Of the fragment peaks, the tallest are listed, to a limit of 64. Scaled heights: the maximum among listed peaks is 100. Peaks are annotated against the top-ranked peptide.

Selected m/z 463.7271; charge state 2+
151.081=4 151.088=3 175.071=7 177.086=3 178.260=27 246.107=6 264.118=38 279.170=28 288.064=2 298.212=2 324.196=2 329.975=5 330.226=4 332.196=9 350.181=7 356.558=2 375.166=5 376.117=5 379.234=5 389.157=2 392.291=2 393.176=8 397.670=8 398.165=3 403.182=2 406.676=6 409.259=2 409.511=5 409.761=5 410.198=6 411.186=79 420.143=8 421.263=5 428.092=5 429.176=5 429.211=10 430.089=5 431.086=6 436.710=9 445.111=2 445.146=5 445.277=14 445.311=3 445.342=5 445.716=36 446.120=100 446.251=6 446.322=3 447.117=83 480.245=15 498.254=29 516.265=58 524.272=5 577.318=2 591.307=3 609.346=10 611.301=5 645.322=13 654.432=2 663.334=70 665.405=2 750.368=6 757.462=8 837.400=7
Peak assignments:
177.086,y2 +SA
264.118,y3 +S
411.186,y4 +F
524.272,y5 +I
611.301,y6 +S
403.182,b4
516.265,b5 +I
663.334,b6 +F
750.368,b7 +S
837.400,b8 +S
246.107,y3-H2O
393.176,y4-H2O
498.254,b5-H2O
645.322,b6-H2O
Leading candidate: ESVSIFSSA
Estimated confidence: secure, 99%
Calculated monoisotopic mass: 925.4393 Da; Matched intensity: 39%; Cleavages seen: 6 of 8; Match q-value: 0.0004; Organism: Homo sapiens; Measured neutral mass: 925.440 Da

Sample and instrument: Source organism: Homo sapiens. Sample conditions: material: brain tumor tissue; clinical group: medulloblastoma; extract: HLA class I immunoprecipitation (W6/32). The peptides were analyzed without enzymatic digestion. The mass spectrometer used was Orbitrap Fusion Lumos, with CID as the fragmentation method.